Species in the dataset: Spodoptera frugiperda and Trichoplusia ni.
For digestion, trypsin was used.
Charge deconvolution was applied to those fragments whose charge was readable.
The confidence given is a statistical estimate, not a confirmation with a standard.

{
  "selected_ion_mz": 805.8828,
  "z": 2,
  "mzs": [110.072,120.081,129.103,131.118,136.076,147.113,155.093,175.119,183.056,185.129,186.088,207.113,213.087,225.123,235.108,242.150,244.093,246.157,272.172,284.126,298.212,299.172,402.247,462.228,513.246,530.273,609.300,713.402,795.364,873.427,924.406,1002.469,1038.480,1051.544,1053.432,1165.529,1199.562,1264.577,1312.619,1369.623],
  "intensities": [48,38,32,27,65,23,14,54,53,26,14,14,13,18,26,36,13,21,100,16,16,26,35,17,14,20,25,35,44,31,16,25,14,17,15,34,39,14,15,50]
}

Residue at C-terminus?
That is arginine (R).

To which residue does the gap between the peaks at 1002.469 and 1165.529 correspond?
gap=163.060; residue=tyrosine (Y); residue mass=163.063

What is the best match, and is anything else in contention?
IQGFYEC(cam)PVDNLR
Match confidence: 0.99

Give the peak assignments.
175.119  y1
402.247  y3
713.402  y6
873.427  y7
1002.469  y8
1165.529  y9
1369.623  y11
242.150  b2
299.172  b3
609.300  b5
225.123  b2-NH3
186.088  int QG
120.081  imm(F)
136.076  imm(Y)

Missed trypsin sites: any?
No.

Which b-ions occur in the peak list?
b2, b3 and b5.